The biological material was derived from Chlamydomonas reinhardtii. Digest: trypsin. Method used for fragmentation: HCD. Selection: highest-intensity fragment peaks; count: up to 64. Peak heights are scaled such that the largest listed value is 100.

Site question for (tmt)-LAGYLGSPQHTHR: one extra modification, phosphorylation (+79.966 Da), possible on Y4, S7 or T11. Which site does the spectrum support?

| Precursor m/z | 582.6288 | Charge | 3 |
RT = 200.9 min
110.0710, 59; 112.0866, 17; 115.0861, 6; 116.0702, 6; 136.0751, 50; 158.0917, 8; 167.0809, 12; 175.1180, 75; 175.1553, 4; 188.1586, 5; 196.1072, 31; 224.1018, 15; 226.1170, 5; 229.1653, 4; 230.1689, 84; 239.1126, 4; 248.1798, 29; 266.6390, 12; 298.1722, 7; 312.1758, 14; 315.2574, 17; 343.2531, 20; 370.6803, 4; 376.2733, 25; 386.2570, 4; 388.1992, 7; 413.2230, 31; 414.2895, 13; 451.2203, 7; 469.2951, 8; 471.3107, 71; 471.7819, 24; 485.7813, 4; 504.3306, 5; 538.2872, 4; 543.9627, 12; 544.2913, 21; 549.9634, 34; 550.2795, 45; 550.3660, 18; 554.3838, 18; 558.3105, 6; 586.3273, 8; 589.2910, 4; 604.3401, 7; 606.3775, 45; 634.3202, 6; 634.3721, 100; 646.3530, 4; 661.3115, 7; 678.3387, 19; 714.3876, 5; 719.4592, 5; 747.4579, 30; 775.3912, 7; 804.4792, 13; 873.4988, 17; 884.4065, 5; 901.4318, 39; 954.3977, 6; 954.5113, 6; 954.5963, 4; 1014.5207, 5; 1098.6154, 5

The peptide is (tmt)-LAGYLGS(ph)PQHTHR; the site is S7. Compatible with b4 at 634.3721, b5 at 747.4579 and b6 at 804.4792: S7. Not compatible: Y4. Agreement with y3 at 413.2230, y4 at 550.2795 and y5 at 678.3387 is found for S7 but not for T11.

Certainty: 0.99
Assigned peaks:
634.3721 → b4
230.1689 → whole tag
175.1180 → y1
471.3107 → b3
110.0710 → imm. H
136.0751 → imm. Y
606.3775 → a4
550.2795 → y4
901.4318 → y8-H3PO4
549.9634 → precursor-H3PO4+++
413.2230 → y3
747.4579 → b5
343.2531 → b1
678.3387 → y5
873.4988 → b7-H3PO4
112.0866 → imm. R-NH3
315.2574 → a1
312.1758 → y2
414.2895 → b2
804.4792 → b6
266.6390 → y4-H2O++
158.0917 → y1-NH3
775.3912 → y6
451.2203 → y8-H3PO4++
661.3115 → y5-NH3
388.1992 → y6++
719.4592 → a5
1098.6154 → b9-H3PO4
1014.5207 → y9-H3PO4
226.1170 → PQ internal
239.1126 → HT internal
589.2910 → y10-H3PO4++